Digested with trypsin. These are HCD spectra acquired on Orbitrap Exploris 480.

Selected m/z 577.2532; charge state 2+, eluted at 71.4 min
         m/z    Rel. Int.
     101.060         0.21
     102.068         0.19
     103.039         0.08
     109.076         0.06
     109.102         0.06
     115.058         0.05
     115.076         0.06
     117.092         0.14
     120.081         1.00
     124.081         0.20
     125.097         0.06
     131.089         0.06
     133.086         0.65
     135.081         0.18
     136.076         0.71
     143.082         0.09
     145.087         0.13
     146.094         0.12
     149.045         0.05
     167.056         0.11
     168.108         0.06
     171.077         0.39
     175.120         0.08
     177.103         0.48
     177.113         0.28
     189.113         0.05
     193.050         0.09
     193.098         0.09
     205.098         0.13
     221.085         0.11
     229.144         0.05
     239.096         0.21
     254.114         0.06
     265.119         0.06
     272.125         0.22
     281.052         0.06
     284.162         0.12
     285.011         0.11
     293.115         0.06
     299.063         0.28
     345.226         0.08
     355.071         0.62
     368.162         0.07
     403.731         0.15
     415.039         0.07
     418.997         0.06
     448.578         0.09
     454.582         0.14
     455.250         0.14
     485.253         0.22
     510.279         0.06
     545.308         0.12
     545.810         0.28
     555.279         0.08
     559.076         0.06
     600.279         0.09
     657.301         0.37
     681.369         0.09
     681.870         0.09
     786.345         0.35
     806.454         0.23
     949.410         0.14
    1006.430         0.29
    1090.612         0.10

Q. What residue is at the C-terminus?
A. Arginine [R].

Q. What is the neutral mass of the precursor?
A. 1152.492 Da, the result of (m/z minus 1.00728) times 2.

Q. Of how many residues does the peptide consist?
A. 9 residues.

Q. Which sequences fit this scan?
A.
1. FGYEGDFYR	99%

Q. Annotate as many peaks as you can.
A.
mz,ion
175.12,y1
485.25,y3
600.28,y4
657.30,y5
786.35,y6
949.41,y7
1006.43,y8
205.10,b2
368.16,b3
177.10,a2
120.08,immonium F
136.08,immonium Y

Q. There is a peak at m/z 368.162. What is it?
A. Ion b3 is the peak at m/z 368.162: the first 3 residues (FGY), charge 1+.

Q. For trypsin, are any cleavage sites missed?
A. None present.

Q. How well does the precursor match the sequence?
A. From the calculated m/z, 577.2511, an error of +3.7 ppm follows.

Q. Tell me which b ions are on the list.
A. b2 and b3.